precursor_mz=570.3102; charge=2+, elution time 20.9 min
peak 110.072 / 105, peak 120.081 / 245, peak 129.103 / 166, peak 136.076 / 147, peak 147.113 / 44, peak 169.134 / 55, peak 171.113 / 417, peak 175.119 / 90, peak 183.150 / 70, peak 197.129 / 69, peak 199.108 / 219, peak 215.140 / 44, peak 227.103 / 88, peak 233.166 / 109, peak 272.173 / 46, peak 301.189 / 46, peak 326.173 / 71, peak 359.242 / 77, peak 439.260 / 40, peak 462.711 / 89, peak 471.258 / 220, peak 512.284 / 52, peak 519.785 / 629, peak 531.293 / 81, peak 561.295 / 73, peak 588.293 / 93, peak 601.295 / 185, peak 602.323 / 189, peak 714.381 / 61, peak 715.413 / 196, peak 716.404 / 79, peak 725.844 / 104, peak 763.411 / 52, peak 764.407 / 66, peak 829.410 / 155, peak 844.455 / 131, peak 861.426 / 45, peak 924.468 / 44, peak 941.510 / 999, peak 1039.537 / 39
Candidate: TPPELAGDIAR (0.99)
Chemical formula: C49H82N14O17
Monoisotopic mass: 1138.5982 Da
Share of listed intensity explained: 58%
Backbone bonds with an ion: 8 of 10
Source protein: Cell shape-determining protein MreB (mreB-2, Q72BF5)
Location: 273-283
Protein's organism: Nitratidesulfovibrio vulgaris
Order not shown by the fragments: G7-D8, I9-A10
Fragment ions:
- y(1), 175.119
- y(3), 359.242
- y(5), 531.293
- y(6), 602.323
- y(7), 715.413
- y(8), 844.455
- y(9), 941.510
- y(9)++, 471.258
- y(10)++, 519.785
- b(2), 199.108
- a(2), 171.113
- internal-PE, 227.103

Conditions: Organisms in this study: Nitratidesulfovibrio vulgaris str. Hildenborough and Methanococcus maripaludis S2. Conditions of this sample: material: whole cells; medium: CCMA medium, anaerobic, 37 °C; time: stationary phase. The protease used was trypsin. Acquired on Orbitrap Exploris 480 with HCD.